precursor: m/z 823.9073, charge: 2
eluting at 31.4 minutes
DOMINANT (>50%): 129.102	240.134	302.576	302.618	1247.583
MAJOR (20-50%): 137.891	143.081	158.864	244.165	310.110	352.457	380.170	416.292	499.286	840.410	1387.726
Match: AAEKPYFPDEPSAPK
Assignment confidence: 0.90
PTMs: none | Calculated mass: 1645.7988 Da | Precursor mass error: +0.8 ppm | Explained intensity: 45% | Backbone bonds with an ion: 5 of 14 | Taxon: Aspergillus brasiliensis | Observed mass: 1645.800 Da
Annotation:
mz,ion
129.102,y1-H2O
143.081,b2
244.165,y2
499.286,y5
840.410,y8
1247.583,y11

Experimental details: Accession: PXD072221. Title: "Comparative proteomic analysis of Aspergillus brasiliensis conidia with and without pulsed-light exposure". Taxonomy: Aspergillus brasiliensis CBS 101740. Sample details: strain: CBS 101740; material: conidia; treatment: untreated control; dose: 0 J/cm2. The digestion used trypsin. MS used: Q Exactive HF.